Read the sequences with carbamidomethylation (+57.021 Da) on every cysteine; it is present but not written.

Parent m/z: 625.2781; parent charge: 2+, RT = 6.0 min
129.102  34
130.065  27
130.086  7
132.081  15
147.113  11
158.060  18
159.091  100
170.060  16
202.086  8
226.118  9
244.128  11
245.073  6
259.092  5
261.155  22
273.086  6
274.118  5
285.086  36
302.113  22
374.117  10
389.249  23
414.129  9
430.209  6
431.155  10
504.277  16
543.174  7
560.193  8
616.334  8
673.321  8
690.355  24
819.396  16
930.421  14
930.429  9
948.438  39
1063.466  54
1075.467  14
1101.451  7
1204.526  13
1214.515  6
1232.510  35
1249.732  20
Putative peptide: WDEEWDKNK
Certainty: 99%
Other possibilities: none close
Modifications: none
Chemical formula: C56H76N14O19
Matched intensity: 61%
Cleavages seen: 8 of 8
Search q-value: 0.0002
Order not shown by the fragments: none
Peak identities: 129.10 (y1-H2O), 130.09 (y1-NH3), 147.11 (y1), 159.09 (imm W), 244.13 (y2-NH3), 259.09 (internal-EE), 261.16 (y2), 274.12 (a2), 302.11 (b2), 374.12 (internal-DEE), 389.25 (y3), 430.21 (internal-WDK), 431.16 (b3), 504.28 (y4), 560.19 (b4), 690.36 (y5), 819.40 (y6), 930.43 (y7-H2O), 948.44 (y7), 1063.47 (y8)

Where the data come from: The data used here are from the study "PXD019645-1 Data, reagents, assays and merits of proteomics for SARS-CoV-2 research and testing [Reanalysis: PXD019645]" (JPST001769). Digest: trypsin. Instrument | Orbitrap Fusion Lumos.